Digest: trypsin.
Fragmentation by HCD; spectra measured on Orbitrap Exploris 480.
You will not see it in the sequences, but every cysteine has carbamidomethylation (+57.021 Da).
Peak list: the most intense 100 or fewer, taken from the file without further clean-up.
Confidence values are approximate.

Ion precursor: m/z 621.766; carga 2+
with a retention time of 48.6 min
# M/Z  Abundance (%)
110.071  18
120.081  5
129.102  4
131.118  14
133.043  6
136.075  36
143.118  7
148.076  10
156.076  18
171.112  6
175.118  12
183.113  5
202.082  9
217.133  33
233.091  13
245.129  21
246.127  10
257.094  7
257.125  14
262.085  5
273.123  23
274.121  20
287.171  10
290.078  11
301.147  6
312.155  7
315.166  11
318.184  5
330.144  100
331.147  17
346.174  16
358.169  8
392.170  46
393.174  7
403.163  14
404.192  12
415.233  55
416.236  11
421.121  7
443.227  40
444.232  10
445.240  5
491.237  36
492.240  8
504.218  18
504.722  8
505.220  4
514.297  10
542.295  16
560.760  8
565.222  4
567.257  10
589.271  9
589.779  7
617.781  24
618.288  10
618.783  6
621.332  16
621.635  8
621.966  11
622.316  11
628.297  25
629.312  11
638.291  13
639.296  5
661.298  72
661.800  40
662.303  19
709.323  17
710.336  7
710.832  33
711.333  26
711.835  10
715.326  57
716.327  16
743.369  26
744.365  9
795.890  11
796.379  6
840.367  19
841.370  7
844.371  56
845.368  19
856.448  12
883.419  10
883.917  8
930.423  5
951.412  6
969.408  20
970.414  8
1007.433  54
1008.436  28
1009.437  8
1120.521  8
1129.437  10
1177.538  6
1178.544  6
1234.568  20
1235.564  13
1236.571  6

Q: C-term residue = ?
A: Histidine (H)

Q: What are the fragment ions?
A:
136.075  Imm-Y
969.408  y8
274.121  b2
840.367  y7
156.076  y1
110.071  Imm-H
709.323  y6
257.125  y2
403.163  b3
638.291  y5
404.192  y3
1129.437  y9
567.257  y4
246.127  a2
970.414  y8 isotope
841.370  y7 isotope
133.043  Imm-C(cam)
120.081  Imm-F
639.296  y5 isotope
565.222  y9++

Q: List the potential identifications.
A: ICEMAAYFTH
Est. probability: 0.99

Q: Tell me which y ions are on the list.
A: y1, y2, y3, y4, y5, y6, y7, y8 and y9.

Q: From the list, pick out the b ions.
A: b2 and b3.